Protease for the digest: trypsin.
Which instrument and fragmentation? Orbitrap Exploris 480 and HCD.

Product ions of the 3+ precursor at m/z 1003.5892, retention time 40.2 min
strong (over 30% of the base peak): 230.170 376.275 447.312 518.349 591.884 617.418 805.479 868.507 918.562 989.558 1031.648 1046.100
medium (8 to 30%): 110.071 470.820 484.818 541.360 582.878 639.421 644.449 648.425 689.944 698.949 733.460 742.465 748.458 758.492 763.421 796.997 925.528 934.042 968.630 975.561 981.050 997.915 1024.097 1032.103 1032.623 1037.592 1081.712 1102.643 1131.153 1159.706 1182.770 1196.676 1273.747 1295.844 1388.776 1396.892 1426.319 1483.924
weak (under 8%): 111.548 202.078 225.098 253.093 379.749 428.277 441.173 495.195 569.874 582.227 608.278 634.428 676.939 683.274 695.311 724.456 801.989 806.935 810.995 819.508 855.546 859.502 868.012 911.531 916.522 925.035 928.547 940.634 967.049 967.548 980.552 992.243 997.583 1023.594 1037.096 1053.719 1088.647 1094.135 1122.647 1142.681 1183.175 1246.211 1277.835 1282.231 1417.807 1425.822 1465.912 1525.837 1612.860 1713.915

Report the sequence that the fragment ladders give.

Precursor (3+) at m/z 1003.5892: neutral mass 3007.746 Da.

In the y series, reading runs from the C-terminus and begins at water plus a proton (19.018):
y1 376.275: +357.257 = K(+229.16)
y2 447.312: +71.037 = A
y3 518.349: +71.037 = A
y4 617.418: +99.069 = V
y5 748.458: +131.040 = M
y6 805.479: +57.021 = G
y7 918.562: +113.083 = L/I
y8 1031.648: +113.086 = L/I
y9 1159.706: +128.058 = Q
y10 1273.747: +114.041 = N
y11 1388.776: +115.029 = D
y12 1525.837: +137.061 = H
y13 1612.860: +87.023 = S
y14 1713.915: +101.055 = T
Final y -> MH+: 1294.84 = residues left unassigned

b series, read from the N-terminus, starting from a proton (1.007):
b2 644.449: +643.442 = perhaps G + K(+229.16), after taking off the terminal +229.16 (order unknown)
b3 758.492: +114.043 = N
b4 855.546: +97.054 = P
b5 968.630: +113.084 = L/I
b6 1081.712: +113.082 = L/I
b7 1182.770: +101.058 = T
b8 1295.844: +113.074 = L/I
b9 1396.892: +101.048 = T
b10 1483.924: +87.032 = S

These steps get as far as [643.442 Da]NPLLTLTSHDNQLLGMVAAK[TMT6plex], leaving the gaps open. Read L as L or I.

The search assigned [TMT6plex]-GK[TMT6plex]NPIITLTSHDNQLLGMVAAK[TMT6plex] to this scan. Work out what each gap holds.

- [TMT6plex]-GK[TMT6plex]: calculated 643.442, observed 643.442
Peptide mass: 3007.746 Da (calculated).

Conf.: very likely, 95%
What each peak is:
  376.275 y1
  447.312 y2
  518.349 y3
  617.418 y4
  748.458 y5
  805.479 y6
  918.562 y7
  1031.648 y8
  1159.706 y9
  1273.747 y10
  1388.776 y11
  1525.837 y12
  763.421 y12^2+
  1612.860 y13
  806.935 y13^2+
  1713.915 y14
  644.449 b2
  758.492 b3
  379.749 b3^2+
  855.546 b4
  428.277 b4^2+
  968.630 b5
  484.818 b5^2+
  1081.712 b6
  541.360 b6^2+
  1182.770 b7
  591.884 b7^2+
  1295.844 b8
  648.425 b8^2+
  1396.892 b9
  698.949 b9^2+
  1483.924 b10
  742.465 b10^2+
  810.995 b11^2+
  868.507 b12^2+
  925.528 b13^2+
  989.558 b14^2+
  1046.100 b15^2+
  1102.643 b16^2+
  1131.153 b17^2+
  1196.676 b18^2+
  1246.211 b19^2+
  1142.681 y9-NH3
  582.878 b7-H2O^2+
  1277.835 b8-H2O
  639.421 b8-H2O^2+
  689.944 b9-H2O^2+
  1465.912 b10-H2O
  733.460 b10-H2O^2+
  801.989 b11-H2O^2+
  859.502 b12-H2O^2+
  916.522 b13-H2O^2+
  980.552 b14-H2O^2+
  981.050 b14-NH3^2+
  1037.096 b15-H2O^2+
  1037.592 b15-NH3^2+
  1094.135 b16-NH3^2+
  1122.647 b17-NH3^2+
  940.634 a5
  1053.719 a6
  997.583 prec-H2O^3+
  997.915 prec-NH3^3+
  225.098 SH internal
  253.093 HD internal
  441.173 TSHD internal
  495.195 HDNQ internal
  110.071 H immonium
  230.170 intact tag